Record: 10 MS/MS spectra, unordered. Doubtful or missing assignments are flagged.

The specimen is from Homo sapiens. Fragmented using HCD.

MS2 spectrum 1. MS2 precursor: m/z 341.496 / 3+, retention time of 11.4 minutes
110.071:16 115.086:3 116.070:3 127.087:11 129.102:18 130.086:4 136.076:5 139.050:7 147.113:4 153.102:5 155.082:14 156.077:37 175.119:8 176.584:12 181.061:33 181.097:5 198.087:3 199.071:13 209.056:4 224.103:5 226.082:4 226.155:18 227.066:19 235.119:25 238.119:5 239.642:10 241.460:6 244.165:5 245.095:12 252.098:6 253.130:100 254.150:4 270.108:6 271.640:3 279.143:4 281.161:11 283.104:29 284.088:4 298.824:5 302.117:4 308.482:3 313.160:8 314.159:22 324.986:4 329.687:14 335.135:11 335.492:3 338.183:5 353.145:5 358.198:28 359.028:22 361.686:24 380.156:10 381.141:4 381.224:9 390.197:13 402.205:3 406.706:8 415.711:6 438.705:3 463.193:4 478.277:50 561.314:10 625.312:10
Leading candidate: QDGPM(ox)PKPH
Confidence in the match: confident
Modified residues: oxidation on M5
Explained intensity: 67%
Bonds covered: 7 of 8
Protein's organism: Homo sapiens
Peak annotations: y1 at 156.077, y2 at 253.130, y3 at 381.224, y4 at 478.277, y4 2+ at 239.642, y5 at 625.312, y5 2+ at 313.160, y6 2+ at 361.686, y6 3+ at 241.460, y7 2+ at 390.197, y2-H2O at 235.119, y5-CH4SO at 561.314, y5-CH4SO 2+ at 281.161, y6-CH4SO 2+ at 329.687, y7-CH4SO 2+ at 358.198, y8-H2O 2+ at 438.705, b2-H2O at 226.082, b2-NH3 at 227.066, b3-H2O at 283.104, b3-NH3 at 284.088, b4-H2O at 380.156, b4-NH3 at 381.141, p-H2O 3+ at 335.492, int GP-CO at 127.087, int GP at 155.082, int PK at 226.155, int PM(ox) at 245.095, int DGP at 270.108, int GPM(ox) at 302.117, imm. H at 110.071

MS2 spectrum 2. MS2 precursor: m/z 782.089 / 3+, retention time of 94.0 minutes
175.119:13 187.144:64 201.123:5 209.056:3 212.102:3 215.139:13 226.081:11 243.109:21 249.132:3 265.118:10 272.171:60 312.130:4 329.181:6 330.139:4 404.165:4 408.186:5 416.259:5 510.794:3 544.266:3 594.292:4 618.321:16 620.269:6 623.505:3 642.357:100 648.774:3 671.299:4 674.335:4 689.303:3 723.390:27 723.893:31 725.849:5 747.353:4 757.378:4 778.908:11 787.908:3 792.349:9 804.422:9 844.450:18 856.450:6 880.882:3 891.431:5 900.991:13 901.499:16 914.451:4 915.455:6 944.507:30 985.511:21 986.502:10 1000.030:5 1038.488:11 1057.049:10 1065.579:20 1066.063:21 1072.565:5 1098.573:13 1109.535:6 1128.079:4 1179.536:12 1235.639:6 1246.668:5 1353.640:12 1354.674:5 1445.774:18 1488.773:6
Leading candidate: TINQSLLEPLHLEVDPEIQR
Confidence in the match: confident
Modified residues: none
Explained intensity: 63%
Bonds covered: 14 of 19
Protein's organism: Homo sapiens
Peak annotations: y1 at 175.119, y3 at 416.259, y5 at 642.357, y6 at 757.378, y7 at 856.450, y9 at 1098.573, y10 at 1235.639, y10 2+ at 618.321, y12 at 1445.774, y12 2+ at 723.390, y13 2+ at 787.908, y14 2+ at 844.450, y15 2+ at 900.991, y16 2+ at 944.507, y18 2+ at 1065.579, b2 at 215.139, b3 at 329.181, b5 at 544.266, b11 at 1246.668, y13-H2O 2+ at 778.908, y17-NH3 2+ at 1000.030, y18-NH3 2+ at 1057.049, a2 at 187.144, int SL at 201.123, int NQ at 243.109, int NQS-H2O at 312.130, int NQS at 330.139, y12 2+ iso1 at 723.893, y15 2+ iso1 at 901.499
Looks chimeric with: GGPPFAFVEFEDPR, 2+, precursor 782.88. Ions: b3 at 212.102, y2 at 272.171, y6 at 792.349, y8 at 1038.488, y11 at 1353.640

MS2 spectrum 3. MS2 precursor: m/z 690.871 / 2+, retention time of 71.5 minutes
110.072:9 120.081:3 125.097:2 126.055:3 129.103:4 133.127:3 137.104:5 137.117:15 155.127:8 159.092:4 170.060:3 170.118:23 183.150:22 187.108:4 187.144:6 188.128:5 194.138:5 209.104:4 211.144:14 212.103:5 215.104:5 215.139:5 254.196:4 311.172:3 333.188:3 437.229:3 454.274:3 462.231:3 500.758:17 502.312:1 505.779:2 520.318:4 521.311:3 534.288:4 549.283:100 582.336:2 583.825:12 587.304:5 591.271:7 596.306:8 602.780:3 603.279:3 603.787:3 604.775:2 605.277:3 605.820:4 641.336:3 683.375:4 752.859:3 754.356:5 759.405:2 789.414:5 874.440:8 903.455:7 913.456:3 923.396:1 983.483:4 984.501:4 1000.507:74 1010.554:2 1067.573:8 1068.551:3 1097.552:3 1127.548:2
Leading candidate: (ac)-KLPPNVVEESAR
Confidence in the match: likely
Other possibilities: K(ac)LPPNVVEESAR (unlikely)
Localization is not certain.
Protein's organism: Homo sapiens
Peak annotations (first sequence): y3 at 333.188, y4 at 462.231, y5 at 591.271, y7 at 789.414, y8 at 903.455, y9 at 1000.507, y9 2+ at 500.758, y10 at 1097.552, y10 2+ at 549.283, y11 2+ at 605.820, y9-NH3 at 983.483, int LP-CO at 183.150, int LP at 211.144, int PN at 212.103, int PNV at 311.172

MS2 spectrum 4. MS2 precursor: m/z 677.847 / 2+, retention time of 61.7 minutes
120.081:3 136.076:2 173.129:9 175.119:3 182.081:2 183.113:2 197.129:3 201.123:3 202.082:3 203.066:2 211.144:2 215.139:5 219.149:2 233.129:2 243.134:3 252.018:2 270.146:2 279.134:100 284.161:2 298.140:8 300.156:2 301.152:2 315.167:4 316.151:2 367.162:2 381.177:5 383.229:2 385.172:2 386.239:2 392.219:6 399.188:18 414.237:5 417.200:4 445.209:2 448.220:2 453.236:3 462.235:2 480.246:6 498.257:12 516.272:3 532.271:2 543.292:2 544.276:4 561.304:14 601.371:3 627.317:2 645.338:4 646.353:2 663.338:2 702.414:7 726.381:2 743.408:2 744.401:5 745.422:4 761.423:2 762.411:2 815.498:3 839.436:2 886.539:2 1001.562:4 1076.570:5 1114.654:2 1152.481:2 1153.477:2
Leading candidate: DSITVFVSNLPY
Confidence in the match: confident
Modified residues: none
Explained intensity: 67%
Bonds covered: 9 of 11
Protein's organism: Homo sapiens
Peak annotations: y1 at 182.081, y2 at 279.134, y3 at 392.219, y7 at 839.436, b2 at 203.066, b3 at 316.151, b4 at 417.200, b5 at 516.272, b6 at 663.338, b7 at 762.411, b10 at 1076.570, b3-H2O at 298.140, b4-H2O at 399.188, b5-H2O at 498.257, b7-H2O at 744.401, int SI-CO at 173.129, int SI-H2O at 183.113, int IT-H2O at 197.129, int SI at 201.123, int SN at 202.082, int LP at 211.144, int IT at 215.139, int VSN at 301.152, int SNL at 315.167, int VSNL at 414.237, int FVSN at 448.220, imm. F at 120.081, imm. Y at 136.076

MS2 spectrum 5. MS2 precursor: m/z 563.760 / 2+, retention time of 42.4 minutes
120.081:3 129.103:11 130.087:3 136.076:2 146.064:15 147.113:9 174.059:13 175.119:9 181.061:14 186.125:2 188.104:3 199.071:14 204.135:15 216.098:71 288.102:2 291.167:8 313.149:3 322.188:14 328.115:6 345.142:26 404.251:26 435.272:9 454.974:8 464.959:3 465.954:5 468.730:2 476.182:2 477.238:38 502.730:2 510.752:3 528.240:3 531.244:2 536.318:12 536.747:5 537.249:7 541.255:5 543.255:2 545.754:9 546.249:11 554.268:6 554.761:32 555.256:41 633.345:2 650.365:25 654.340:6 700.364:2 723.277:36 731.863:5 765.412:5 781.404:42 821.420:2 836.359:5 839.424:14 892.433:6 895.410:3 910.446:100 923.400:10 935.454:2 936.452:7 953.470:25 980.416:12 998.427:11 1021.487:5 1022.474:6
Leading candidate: SQEMNTLFR as its M+1 isotope
Confidence in the match: probable
Modified residues: none
Explained intensity: 48%
Bonds covered: 7 of 8
Peak annotations: y1 at 175.119, y2 at 322.188, y3 at 435.272, y4 at 536.318, y5 at 650.365, y6 at 781.404, y7 at 910.446, b2 at 216.098, b3 at 345.142, b4 at 476.182, y7-H2O at 892.433, y8-NH3 at 1021.487, y8-H2O 2+ at 510.752, b2-NH3 at 199.071, b3-NH3 at 328.115, a2 at 188.104, p-H2O 2+ at 554.268, p-NH3 2+ at 554.761, imm. F at 120.081

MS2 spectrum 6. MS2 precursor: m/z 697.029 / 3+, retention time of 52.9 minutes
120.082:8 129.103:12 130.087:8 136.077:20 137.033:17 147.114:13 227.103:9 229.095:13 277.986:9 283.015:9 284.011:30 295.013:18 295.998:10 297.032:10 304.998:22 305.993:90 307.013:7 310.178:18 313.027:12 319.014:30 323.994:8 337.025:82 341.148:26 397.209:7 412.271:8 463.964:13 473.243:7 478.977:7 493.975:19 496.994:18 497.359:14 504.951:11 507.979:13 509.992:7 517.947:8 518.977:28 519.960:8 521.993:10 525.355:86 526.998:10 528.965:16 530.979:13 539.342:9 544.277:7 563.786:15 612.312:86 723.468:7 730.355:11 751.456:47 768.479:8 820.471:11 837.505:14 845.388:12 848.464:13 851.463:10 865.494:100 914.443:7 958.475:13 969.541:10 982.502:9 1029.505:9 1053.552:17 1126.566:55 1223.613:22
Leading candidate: RLAALPENPPAIDWAYYK as its M+1 isotope
Confidence in the match: probable
Modified residues: none
Explained intensity: 50%
Bonds covered: 13 of 17
Protein's organism: Homo sapiens
Peak annotations: y1 at 147.114, y2 at 310.178, y3 at 473.243, y4 at 544.277, y5 at 730.355, y6 at 845.388, y7 at 958.475, y8 at 1029.505, y9 at 1126.566, y9 2+ at 563.786, y10 at 1223.613, y10 2+ at 612.312, b4 at 412.271, b5 at 525.355, b7 at 751.456, b8 at 865.494, y1-H2O at 129.103, y1-NH3 at 130.087, b8-NH3 at 848.464, a5 at 497.359, a8 at 837.505, int PE at 227.103, int PEN at 341.148, int PAID at 397.209, imm. Y at 136.077

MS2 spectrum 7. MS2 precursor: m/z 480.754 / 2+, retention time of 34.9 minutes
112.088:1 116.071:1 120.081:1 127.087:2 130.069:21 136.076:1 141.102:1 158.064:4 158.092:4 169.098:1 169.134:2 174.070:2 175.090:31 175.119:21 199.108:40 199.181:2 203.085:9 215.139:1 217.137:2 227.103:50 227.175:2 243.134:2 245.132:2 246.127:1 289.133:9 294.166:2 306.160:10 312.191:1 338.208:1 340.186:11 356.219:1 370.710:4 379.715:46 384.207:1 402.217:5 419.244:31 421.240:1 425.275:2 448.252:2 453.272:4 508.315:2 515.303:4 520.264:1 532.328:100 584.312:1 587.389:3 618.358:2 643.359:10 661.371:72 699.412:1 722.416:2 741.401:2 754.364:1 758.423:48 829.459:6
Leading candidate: MAPEILMR
Confidence in the match: confident
Modified residues: none
Explained intensity: 91%
Bonds covered: 7 of 7
Protein's organism: Homo sapiens
Peak annotations: y1 at 175.119, y2 at 306.160, y3 at 419.244, y4 at 532.328, y5 at 661.371, y6 at 758.423, y6 2+ at 379.715, y7 at 829.459, b2 at 203.085, y1-NH3 at 158.092, y2-NH3 at 289.133, y3-NH3 at 402.217, y4-NH3 at 515.303, y5-H2O at 643.359, y6-NH3 at 741.401, y6-H2O 2+ at 370.710, a2 at 175.090, int AP-CO at 141.102, int AP at 169.098, int PE-CO at 199.108, int IL-CO at 199.181, int EI-CO at 215.139, int LM-CO at 217.137, int PE at 227.103, int IL at 227.175, int EI at 243.134, int LM at 245.132, int EIL-H2O at 338.208, int PEI at 340.186, int EIL at 356.219, int PEIL at 453.272, int PEILM at 584.312, imm. R-NH3 at 112.088

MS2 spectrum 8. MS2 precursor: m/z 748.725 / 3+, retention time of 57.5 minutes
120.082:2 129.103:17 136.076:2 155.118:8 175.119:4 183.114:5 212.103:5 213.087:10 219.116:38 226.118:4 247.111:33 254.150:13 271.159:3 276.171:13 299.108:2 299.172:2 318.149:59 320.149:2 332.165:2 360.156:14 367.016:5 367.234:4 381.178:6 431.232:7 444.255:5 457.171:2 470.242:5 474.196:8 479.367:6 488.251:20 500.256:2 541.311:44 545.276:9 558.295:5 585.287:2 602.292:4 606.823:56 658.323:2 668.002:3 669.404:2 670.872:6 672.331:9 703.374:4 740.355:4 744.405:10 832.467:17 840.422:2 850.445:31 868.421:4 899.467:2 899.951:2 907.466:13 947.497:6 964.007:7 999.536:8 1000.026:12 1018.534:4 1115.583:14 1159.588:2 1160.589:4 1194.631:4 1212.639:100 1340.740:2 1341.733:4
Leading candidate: M(ox)VALNPDFKPPADYKPPATR
Confidence in the match: confident
Modified residues: oxidation on M1
Explained intensity: 85%
Bonds covered: 15 of 19
Protein's organism: Homo sapiens
Peak annotations: y1 at 175.119, y4 at 444.255, y5 at 541.311, y5 2+ at 271.159, y6 at 669.404, y7 at 832.467, y8 at 947.497, y9 at 1018.534, y10 at 1115.583, y10 2+ at 558.295, y11 at 1212.639, y11 2+ at 606.823, y12 at 1340.740, y12 2+ at 670.872, y13 2+ at 744.405, y15 2+ at 850.445, y16 2+ at 907.466, y17 2+ at 964.007, y18 2+ at 999.536, b2 at 247.111, b3 at 318.149, b4 at 431.232, b5 at 545.276, y11-H2O at 1194.631, b2-CH4SO at 183.114, b3-CH4SO at 254.150, b4-CH4SO at 367.234, b8-CH4SO at 840.422, a2 at 219.116, int NP at 212.103, int PD at 213.087, int FK at 276.171, int ALN at 299.172, int PDF at 360.156, int PPAD at 381.178, int NPDF at 474.196, int PDFK at 488.251, int PPADYK at 672.331, imm. F at 120.082, imm. Y at 136.076

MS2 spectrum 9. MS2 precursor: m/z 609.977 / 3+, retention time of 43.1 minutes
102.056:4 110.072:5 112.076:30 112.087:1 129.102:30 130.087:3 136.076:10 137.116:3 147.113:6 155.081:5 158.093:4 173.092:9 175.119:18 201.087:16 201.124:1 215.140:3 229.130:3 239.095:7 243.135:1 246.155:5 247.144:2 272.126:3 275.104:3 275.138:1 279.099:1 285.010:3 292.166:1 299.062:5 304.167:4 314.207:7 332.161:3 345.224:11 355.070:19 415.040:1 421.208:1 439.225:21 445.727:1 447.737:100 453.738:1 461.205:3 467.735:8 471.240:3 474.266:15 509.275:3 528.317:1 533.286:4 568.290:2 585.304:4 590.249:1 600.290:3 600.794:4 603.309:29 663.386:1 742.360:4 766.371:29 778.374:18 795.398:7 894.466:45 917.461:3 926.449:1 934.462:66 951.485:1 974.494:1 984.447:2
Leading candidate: (carb)-IYKGVSWGKYEEPTK
Confidence in the match: likely
Peak annotations: y1 at 147.113, y5 at 603.309, y6 at 766.371, y7 at 894.466, y7 2+ at 447.737, y8 at 951.485, b7 2+ at 439.225, b8 at 934.462, b8 2+ at 467.735, b12 2+ at 742.360, y1-NH3 at 130.087, b8-NH3 at 917.461, a1 at 129.102, a2 at 292.166, int KYE at 421.208, imm. E at 102.056, imm. Y at 136.076

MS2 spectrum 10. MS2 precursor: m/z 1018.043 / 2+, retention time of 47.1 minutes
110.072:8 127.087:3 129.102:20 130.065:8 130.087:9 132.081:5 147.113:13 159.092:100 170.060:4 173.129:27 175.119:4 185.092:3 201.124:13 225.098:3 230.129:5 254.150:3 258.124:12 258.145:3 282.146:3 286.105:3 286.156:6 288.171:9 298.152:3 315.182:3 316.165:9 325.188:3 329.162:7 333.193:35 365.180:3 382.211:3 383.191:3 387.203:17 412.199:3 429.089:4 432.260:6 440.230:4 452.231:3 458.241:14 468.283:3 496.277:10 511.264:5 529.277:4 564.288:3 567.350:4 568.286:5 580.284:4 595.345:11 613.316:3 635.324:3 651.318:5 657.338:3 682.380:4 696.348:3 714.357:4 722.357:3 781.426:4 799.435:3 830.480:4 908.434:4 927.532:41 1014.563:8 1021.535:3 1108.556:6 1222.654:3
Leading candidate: TVWAAGAGVAHSPPSTLVWK
Confidence in the match: confident
Modified residues: none
Explained intensity: 80%
Bonds covered: 13 of 19
Protein's organism: Homo sapiens
Peak annotations: y1 at 147.113, y2 at 333.193, y3 at 432.260, y7 at 830.480, y8 at 927.532, y9 at 1014.563, y11 at 1222.654, b2 at 201.124, b3 at 387.203, b4 at 458.241, b5 at 529.277, b7 at 657.338, b8 at 714.357, b11 2+ at 511.264, b12 at 1108.556, y1-H2O at 129.102, y1-NH3 at 130.087, y2-H2O at 315.182, y2-NH3 at 316.165, b4-H2O at 440.230, b6-H2O at 568.286, b8-H2O at 696.348, a2 at 173.129, int SP at 185.092, int HS at 225.098, int WA-CO at 230.129, int WA at 258.124, int SPP at 282.146, int VW at 286.156, int WAA at 329.162, int PPST at 383.191, int PPSTL at 496.277, int PPSTLV at 595.345, imm. H at 110.072, imm. W at 159.092